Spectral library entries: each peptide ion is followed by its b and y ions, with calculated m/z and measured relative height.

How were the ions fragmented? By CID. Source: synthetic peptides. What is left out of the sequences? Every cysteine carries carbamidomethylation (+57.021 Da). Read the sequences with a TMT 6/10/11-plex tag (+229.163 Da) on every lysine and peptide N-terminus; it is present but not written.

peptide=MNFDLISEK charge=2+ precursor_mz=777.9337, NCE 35
	{361.211, 11} (b1)
	{376.276, 44} (y1)
	{475.254, 13} (b2)
	{505.318, 13} (y2)
	{592.350, 42} (y3)
	{597.832, 1} (y8^2)
	{622.322, 9} (b3)
	{705.434, 22} (y4)
	{737.349, 100} (b4)
	{818.518, 90} (y5)
	{850.433, 28} (b5)
	{933.545, 15} (y6)
	{963.517, 28} (b6)
	{1050.549, 10} (b7)
	{1080.614, 11} (y7)
	{1179.592, 18} (b8)
	{1194.657, 19} (y8)

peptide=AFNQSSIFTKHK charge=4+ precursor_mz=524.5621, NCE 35
	{257.171, 7} (y2^2)
	{290.869, 1} (y3^3)
	{301.207, 6} (b1)
	{324.552, 4} (y4^3)
	{373.574, 14} (y5^3)
	{376.276, 17} (y1)
	{411.269, 9} (y6^3)
	{435.800, 13} (y3^2)
	{440.280, 9} (y7^3)
	{448.276, 14} (b2)
	{469.290, 9} (y8^3)
	{486.324, 24} (y4^2)
	{511.977, 4} (y9^3)
	{513.335, 27} (y2)
	{549.991, 1} (y10^3)
	{559.858, 100} (y5^2)
	{562.319, 16} (b3)
	{573.991, 5} (b11^3)
	{599.014, 2} (y11^3)
	{616.400, 39} (y6^2)
	{659.916, 66} (y7^2)
	{690.377, 11} (b4)
	{703.432, 29} (y8^2)
	{777.409, 4} (b5)
	{791.953, 7} (b10^2)
	{864.441, 9} (b6)
	{977.525, 6} (b7)

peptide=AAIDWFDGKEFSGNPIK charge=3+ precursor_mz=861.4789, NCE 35
	{301.207, 5} (b1)
	{372.244, 6} (b2)
	{376.276, 16} (y1)
	{485.328, 5} (b3)
	{489.360, 6} (y2)
	{586.413, 18} (y3)
	{600.355, 43} (b4)
	{700.456, 2} (y4)
	{731.908, 7} (b9^2)
	{739.443, 2} (y9^2)
	{757.477, 7} (y5)
	{767.953, 100} (y10^2)
	{786.435, 6} (b5)
	{796.430, 15} (b10^2)
	{825.467, 7} (y11^2)
	{844.509, 10} (y6)
	{869.964, 2} (b11^2)
	{899.001, 8} (y12^2)
	{913.480, 5} (b12^2)
	{933.503, 3} (b6)
	{941.991, 5} (b13^2)
	{991.577, 42} (y7)
	{999.012, 35} (b14^2)
	{1047.538, 9} (b15^2)
	{1048.530, 50} (b7)
	{1049.554, 35} (y14^2)
	{1104.080, 11} (b16^2)
	{1105.552, 5} (b8)
	{1106.096, 6} (y15^2)
	{1120.620, 5} (y8)
	{1141.615, 8} (y16^2)
	{1534.899, 1} (y10)
	{1825.953, 2} (b12)